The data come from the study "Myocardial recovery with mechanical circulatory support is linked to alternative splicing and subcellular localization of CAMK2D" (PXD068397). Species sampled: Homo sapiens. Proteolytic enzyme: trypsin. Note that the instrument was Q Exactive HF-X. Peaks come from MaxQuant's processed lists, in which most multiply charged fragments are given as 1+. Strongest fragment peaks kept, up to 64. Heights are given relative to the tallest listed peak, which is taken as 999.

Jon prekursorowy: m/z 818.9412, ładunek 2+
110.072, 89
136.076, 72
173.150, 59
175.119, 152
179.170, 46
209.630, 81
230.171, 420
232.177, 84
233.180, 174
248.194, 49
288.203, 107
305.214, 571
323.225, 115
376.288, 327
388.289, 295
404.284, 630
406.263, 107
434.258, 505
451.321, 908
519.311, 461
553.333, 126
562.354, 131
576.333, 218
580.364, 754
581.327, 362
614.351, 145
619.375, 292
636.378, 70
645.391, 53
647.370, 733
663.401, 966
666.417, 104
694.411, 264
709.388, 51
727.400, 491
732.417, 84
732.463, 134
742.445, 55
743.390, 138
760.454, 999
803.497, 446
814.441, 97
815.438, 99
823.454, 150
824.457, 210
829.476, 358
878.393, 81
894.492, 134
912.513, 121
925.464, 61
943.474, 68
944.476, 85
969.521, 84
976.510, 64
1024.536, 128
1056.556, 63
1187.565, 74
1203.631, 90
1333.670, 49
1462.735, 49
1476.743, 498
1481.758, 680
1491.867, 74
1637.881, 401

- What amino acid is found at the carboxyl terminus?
  K, that is, lysine.

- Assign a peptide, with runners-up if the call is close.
  [TMTpro]-EFIEAEM[Dioxidation]K[TMTpro] [0.90]

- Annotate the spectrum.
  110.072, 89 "n/a"
136.076, 72 "n/a"
173.150, 59 "n/a"
175.119, 152 "n/a"
179.170, 46 "n/a"
209.630, 81 "n/a"
230.171, 420 "n/a"
232.177, 84 "n/a"
233.180, 174 "n/a"
248.194, 49 "n/a"
288.203, 107 "n/a"
305.214, 571 "whole tag"
323.225, 115 "n/a"
376.288, 327 "n/a"
388.289, 295 "n/a"
404.284, 630 "n/a"
406.263, 107 "a_1"
434.258, 505 "b_1"
451.321, 908 "y_1"
519.311, 461 "n/a"
553.333, 126 "a_2"
562.354, 131 "n/a"
576.333, 218 "n/a"
580.364, 754 "n/a"
581.327, 362 "b_2"
614.351, 145 "y_2"
619.375, 292 "n/a"
636.378, 70 "n/a"
645.391, 53 "n/a"
647.370, 733 "n/a"
663.401, 966 "n/a"
666.417, 104 "a_3"
694.411, 264 "b_3"
709.388, 51 "n/a"
727.400, 491 "n/a"
732.417, 84 "n/a"
732.463, 134 "n/a"
742.445, 55 "n/a"
743.390, 138 "y_3"
760.454, 999 "n/a"
803.497, 446 "n/a"
814.441, 97 "n/a"
815.438, 99 "n/a"
823.454, 150 "b_4"
824.457, 210 "n/a"
829.476, 358 "n/a"
878.393, 81 "n/a"
894.492, 134 "b_5"
912.513, 121 "n/a"
925.464, 61 "y_5-H2O"
943.474, 68 "y_5"
944.476, 85 "n/a"
969.521, 84 "n/a"
976.510, 64 "n/a"
1024.536, 128 "n/a"
1056.556, 63 "y_6"
1187.565, 74 "n/a"
1203.631, 90 "y_7"
1333.670, 49 "n/a"
1462.735, 49 "n/a"
1476.743, 498 "n/a"
1481.758, 680 "n/a"
1491.867, 74 "n/a"
1637.881, 401 "n/a"

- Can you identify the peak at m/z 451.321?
  m/z 451.321 = y_1; the last residue (K), charge 1+.

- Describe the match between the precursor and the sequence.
  Calculated m/z 818.9410 implies an error of +0.2 ppm.

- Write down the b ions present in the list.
  b1, b2, b3, b4 and b5.